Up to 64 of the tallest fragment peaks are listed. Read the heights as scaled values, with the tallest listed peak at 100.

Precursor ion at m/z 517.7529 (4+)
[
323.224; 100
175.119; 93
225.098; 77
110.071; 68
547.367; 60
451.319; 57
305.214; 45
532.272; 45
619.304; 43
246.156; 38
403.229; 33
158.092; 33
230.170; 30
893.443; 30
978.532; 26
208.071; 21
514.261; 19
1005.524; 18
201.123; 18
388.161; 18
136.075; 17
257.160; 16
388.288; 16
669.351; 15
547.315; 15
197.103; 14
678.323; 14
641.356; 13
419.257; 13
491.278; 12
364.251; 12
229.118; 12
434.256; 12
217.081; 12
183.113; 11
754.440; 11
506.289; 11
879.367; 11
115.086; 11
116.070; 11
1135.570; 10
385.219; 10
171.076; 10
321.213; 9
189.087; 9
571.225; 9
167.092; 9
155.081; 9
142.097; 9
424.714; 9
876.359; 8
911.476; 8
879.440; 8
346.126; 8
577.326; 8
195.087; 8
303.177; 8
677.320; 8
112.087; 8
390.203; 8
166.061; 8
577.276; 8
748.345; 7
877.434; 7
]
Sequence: [TMTpro]-SHYSNIEANESEEVR [near certain, 99%]
PTMs: a TMTpro tag on the N-terminus; Calculated monoisotopic mass: 2066.9830 Da; Mass error: -0.2 ppm; Explained intensity: 39%; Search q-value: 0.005; Protein: Calpain small subunit 1 (Capns1, O88456); Position in protein: 85-99; Protein's organism: Mus musculus
Fragment assignments:
110.071: imm(H)
112.087: imm(R-NH3)
136.075: imm(Y)
158.092: y1-NH3
175.119: y1
257.160: y2-NH3
305.214: tag ion
346.126: ESE internal
364.251: a1
385.219: y3-H2O
388.161: HYS internal
390.203: b4^2
403.229: y3
514.261: y4-H2O
532.272: y4
619.304: y5
748.345: y6
893.443: b5
1135.570: b7

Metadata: Sample organism: Mus musculus. Conditions of this sample: material: chondrocytes; extract: total protein (unenriched); fraction: 12. Proteolysis was carried out with trypsin. Instrument of acquisition: Orbitrap Fusion Lumos.